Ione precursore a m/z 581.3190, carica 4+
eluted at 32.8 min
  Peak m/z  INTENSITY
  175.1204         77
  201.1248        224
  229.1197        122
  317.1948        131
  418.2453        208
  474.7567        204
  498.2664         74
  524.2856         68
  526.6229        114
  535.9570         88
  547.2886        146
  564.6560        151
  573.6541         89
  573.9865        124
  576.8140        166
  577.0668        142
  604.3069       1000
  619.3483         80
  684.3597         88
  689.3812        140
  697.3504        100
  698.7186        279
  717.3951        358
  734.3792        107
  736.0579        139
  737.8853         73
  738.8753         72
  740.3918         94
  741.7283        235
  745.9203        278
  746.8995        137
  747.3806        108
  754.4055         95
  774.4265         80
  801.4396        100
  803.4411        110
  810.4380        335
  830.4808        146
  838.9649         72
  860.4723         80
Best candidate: VEGNKLTLSGIDKVLLGETAAR and a calcium ion in place of two protons (+37.947 Da), position not fixed by the fragments
Probability correct: 90%
From protein: Large ribosomal subunit protein uL6 (rplF, A0A4P6HSQ8); Residues: 125-146; Observed mass: 2321.247 Da
Fragment annotation:
* 175.1204 = y1 +R
* 317.1948 = y3 +AA
* 418.2453 = y4 +T
* 547.2886 = y5 +E
* 604.3069 = y6 +G
* 717.3951 = y7 +L
* 830.4808 = y8 +L
* 734.3792 = y14^2
* 698.7186 = y20^3
* 741.7283 = y21^3 +E
* 229.1197 = b2 +VE
* 697.3504 = b13^2
* 746.8995 = b14^2 +V
* 498.2664 = b14^3
* 803.4411 = b15^2 +L
* 535.9570 = b15^3
* 573.6541 = b16^3 +L
* 737.8853 = b14-H2O^2
* 201.1248 = a2
* 576.8140 = precursor-H2O^4
* 577.0668 = precursor-NH3^4
* 573.9865 = b16^3+i

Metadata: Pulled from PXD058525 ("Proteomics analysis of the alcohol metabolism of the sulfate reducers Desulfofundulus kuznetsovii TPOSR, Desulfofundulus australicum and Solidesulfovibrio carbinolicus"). Recorded for this sample: material: cells; genotype: wild type; treatment: electron donor: ethanol; dose: 20 mM; medium: sulfate basal medium with cobalt and vitamin B12; time: mid-exponential phase. For digestion, trypsin was used. Precursors were fragmented using HCD; instrument: Orbitrap Exploris 480.